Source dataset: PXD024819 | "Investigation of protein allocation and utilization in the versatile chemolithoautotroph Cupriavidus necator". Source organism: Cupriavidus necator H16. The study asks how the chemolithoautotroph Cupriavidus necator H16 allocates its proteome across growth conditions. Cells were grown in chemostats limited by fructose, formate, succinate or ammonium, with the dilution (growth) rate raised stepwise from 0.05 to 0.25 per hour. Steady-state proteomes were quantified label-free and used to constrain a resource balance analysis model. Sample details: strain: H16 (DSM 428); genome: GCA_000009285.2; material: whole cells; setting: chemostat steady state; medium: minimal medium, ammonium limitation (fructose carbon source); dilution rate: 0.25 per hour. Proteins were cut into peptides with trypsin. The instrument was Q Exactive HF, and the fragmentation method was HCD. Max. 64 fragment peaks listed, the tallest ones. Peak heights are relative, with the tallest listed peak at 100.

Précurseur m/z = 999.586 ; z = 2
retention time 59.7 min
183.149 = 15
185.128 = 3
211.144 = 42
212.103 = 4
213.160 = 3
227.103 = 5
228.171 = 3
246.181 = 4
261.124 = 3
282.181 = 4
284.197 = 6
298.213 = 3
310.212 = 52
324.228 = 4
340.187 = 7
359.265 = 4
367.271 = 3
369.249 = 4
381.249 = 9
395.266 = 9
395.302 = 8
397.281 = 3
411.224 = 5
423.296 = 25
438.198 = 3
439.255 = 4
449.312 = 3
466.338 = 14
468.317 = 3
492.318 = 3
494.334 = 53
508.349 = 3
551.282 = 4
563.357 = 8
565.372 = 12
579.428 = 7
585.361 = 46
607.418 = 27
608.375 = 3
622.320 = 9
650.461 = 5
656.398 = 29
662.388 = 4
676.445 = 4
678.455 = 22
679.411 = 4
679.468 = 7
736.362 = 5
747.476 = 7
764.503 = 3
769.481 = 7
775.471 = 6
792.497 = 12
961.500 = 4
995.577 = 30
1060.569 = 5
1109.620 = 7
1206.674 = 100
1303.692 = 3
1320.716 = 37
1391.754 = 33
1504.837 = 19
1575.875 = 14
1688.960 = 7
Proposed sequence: PLVLALANPNPEIAPELVK
Posterior probability: 99%
Could also be: none in contention
Theoretical neutral mass: 1997.1561 Da
Intensity explained: 86%
Cleavages seen: 14 of 18
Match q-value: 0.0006
Species: Cupriavidus necator
Precursor neutral mass: 1997.157 Da
Residues whose order the peaks leave open: P1-L2, P11-E12, P15-E16, V18-K19
Explained peaks:
183.149 = 15 (a2+)
185.128 = 3 (LA internal)
211.144 = 42 (b2+)
212.103 = 4 (NP internal)
213.160 = 3 (LV internal)
227.103 = 5 (PE internal)
228.171 = 3 (y2-H2O+)
246.181 = 4 (y2+)
261.124 = 3 (unassigned)
282.181 = 4 (IAP internal)
284.197 = 6 (VLA internal)
298.213 = 3 (LAL internal)
310.212 = 52 (b3+)
324.228 = 4 (unassigned)
340.187 = 7 (PEI internal)
359.265 = 4 (y3+)
367.271 = 3 (unassigned)
369.249 = 4 (LALA internal)
381.249 = 9 (unassigned)
395.266 = 9 (unassigned)
395.302 = 8 (a4+)
397.281 = 3 (LVLA internal)
411.224 = 5 (PEIA internal)
423.296 = 25 (b4+)
438.198 = 3 (PNPE internal)
439.255 = 4 (PELV internal)
449.312 = 3 (unassigned)
466.338 = 14 (a5+)
468.317 = 3 (unassigned)
492.318 = 3 (unassigned)
494.334 = 53 (b5+)
508.349 = 3 (unassigned)
551.282 = 4 (PNPEI internal)
563.357 = 8 (unassigned)
565.372 = 12 (unassigned)
579.428 = 7 (unassigned)
585.361 = 46 (y5+)
607.418 = 27 (b6+)
608.375 = 3 (unassigned)
622.320 = 9 (PNPEIA internal)
650.461 = 5 (a7+)
656.398 = 29 (y6+)
662.388 = 4 (unassigned)
676.445 = 4 (unassigned)
678.455 = 22 (b7+)
679.411 = 4 (unassigned)
679.468 = 7 (unassigned)
736.362 = 5 (unassigned)
747.476 = 7 (unassigned)
764.503 = 3 (a8+)
769.481 = 7 (y7+)
775.471 = 6 (b8-NH3+)
792.497 = 12 (b8+)
961.500 = 4 (unassigned)
995.577 = 30 (y9+)
1060.569 = 5 (unassigned)
1109.620 = 7 (y10+)
1206.674 = 100 (y11+)
1303.692 = 3 (y12-NH3+)
1320.716 = 37 (y12+)
1391.754 = 33 (y13+)
1504.837 = 19 (y14+)
1575.875 = 14 (y15+)
1688.960 = 7 (y16+)